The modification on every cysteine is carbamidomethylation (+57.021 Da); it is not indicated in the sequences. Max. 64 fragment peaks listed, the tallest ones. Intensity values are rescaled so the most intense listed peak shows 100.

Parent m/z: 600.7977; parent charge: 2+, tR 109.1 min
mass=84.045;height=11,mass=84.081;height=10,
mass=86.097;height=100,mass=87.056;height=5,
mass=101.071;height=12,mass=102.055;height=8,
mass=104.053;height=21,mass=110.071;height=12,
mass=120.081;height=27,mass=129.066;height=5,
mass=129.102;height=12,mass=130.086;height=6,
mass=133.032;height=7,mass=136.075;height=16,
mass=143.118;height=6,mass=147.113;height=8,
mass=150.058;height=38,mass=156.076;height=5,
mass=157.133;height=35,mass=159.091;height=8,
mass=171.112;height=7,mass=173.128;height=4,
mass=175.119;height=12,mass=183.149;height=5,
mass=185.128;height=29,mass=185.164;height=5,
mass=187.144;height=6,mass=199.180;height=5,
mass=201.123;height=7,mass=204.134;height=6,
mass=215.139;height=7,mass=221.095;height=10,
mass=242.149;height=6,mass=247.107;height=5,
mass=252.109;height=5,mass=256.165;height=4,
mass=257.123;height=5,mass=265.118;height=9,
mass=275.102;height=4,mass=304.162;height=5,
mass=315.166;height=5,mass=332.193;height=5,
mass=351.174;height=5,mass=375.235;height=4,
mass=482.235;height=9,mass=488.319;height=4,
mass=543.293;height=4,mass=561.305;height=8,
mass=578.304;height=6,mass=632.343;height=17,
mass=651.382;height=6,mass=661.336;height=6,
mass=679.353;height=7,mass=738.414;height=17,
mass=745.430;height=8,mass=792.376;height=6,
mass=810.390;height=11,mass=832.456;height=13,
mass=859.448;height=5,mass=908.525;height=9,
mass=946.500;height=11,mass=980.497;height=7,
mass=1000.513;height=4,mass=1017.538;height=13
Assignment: GGHVNLTMLGAM
Probability correct: 99%
Modifications: none | Calculated monoisotopic mass: 1199.5791 Da | Mass error: +1.5 ppm | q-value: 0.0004 | Taxon: Mus musculus | Residues whose order the peaks leave open: G1-H3, N5-L6, L9-G10
Assignments: imm L/I (86.097), a2 (87.056), imm M (104.053), imm H (110.071), y1 (150.058), y2 (221.095), int. LGA (242.149), b3 (252.109), b4 (351.174), b10-NH3^2 (482.235), b6 (578.304), b7-H2O (661.336), b7 (679.353), b8-H2O (792.376), b8 (810.390), b10 (980.497)

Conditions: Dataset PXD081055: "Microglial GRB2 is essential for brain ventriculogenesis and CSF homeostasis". Organism of origin: Mus musculus. Protease used: trypsin. Data were collected with HCD fragmentation on Q Exactive Plus.